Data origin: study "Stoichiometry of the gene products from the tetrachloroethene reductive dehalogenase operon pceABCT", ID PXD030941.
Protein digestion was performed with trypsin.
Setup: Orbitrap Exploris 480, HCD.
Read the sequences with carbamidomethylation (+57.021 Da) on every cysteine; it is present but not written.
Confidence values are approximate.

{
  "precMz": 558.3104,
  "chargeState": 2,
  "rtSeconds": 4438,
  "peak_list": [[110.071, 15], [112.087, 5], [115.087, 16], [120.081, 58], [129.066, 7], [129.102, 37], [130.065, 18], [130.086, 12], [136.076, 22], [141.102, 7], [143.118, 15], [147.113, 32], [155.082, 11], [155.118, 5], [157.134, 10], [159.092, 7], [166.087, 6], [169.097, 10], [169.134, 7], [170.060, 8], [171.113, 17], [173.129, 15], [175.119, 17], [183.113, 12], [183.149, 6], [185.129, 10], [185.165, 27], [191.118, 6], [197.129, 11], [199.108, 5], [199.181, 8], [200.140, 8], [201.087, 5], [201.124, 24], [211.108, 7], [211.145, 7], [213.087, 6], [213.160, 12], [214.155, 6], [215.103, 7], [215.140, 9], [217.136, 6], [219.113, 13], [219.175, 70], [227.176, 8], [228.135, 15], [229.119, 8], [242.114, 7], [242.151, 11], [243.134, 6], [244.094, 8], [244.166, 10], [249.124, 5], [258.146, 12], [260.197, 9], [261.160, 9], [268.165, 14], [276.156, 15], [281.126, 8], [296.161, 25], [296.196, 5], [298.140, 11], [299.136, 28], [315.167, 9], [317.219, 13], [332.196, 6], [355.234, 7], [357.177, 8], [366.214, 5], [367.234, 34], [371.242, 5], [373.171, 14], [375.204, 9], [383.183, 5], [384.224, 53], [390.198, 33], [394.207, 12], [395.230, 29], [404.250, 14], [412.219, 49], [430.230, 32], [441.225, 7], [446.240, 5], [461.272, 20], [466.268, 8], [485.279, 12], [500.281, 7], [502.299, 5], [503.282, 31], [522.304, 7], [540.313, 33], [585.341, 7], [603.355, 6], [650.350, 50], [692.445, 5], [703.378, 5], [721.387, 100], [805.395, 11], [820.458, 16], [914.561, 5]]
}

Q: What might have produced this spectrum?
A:
- (pyro)-QALVAFLNEK - near certain

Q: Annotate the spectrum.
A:
- immonium F, 120.081
- y_1-H2O+, 129.102
- y_1-NH3+, 130.086
- y_1+, 147.113
- a_2+, 155.082
- y_2-H2O+, 258.146
- a_3+, 268.165
- y_2+, 276.156
- b_3+, 296.161
- int. AFL, 332.196
- int. ALVA, 355.234
- int. LNE, 357.177
- a_4+, 367.234
- y_3-NH3+, 373.171
- int. FLN, 375.204
- y_3+, 390.198
- b_4+, 395.230
- int. AFLN, 446.240
- b_5+, 466.268
- y_4+, 503.282
- y_5+, 650.350
- y_6-H2O+, 703.378
- y_6+, 721.387
- y_7+, 820.458